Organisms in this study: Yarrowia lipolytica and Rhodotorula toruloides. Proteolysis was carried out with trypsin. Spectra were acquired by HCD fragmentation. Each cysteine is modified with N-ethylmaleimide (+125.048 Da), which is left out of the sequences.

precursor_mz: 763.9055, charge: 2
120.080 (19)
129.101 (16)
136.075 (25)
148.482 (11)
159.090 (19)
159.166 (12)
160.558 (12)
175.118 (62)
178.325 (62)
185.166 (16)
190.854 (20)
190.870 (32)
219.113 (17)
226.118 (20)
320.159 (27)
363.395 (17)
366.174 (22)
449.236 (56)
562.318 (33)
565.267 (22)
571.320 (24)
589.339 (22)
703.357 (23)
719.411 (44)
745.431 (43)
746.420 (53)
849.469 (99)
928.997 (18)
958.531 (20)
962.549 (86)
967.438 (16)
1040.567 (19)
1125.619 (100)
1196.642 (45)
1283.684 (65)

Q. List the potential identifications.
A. GSVSAYLSSILSQSK, 0.99

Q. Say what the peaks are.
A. 129.101: y1-H2O | 136.075: Y immonium | 226.118: b3-H2O | 449.236: y4 | 562.318: y5 | 565.267: b6 | 849.469: y8 | 962.549: y9 | 1125.619: y10 | 1196.642: y11 | 1283.684: y12

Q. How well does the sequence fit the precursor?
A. Since the calculated m/z is 763.9067, the error works out to -1.5 ppm.

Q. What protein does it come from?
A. FolC protein (Rt10032_c22g6609, A0A511KQE4, Rhodotorula toruloides), residues 55 to 69 (shared; other genes: 1).

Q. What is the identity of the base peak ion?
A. That's y10 at m/z 1125.619, in other words the last 10 residues (YLSSILSQSK), charge 1+.

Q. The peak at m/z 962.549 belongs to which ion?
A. The ion observed at m/z 962.549 is y9. It represents the last 9 residues (LSSILSQSK), charge 1+.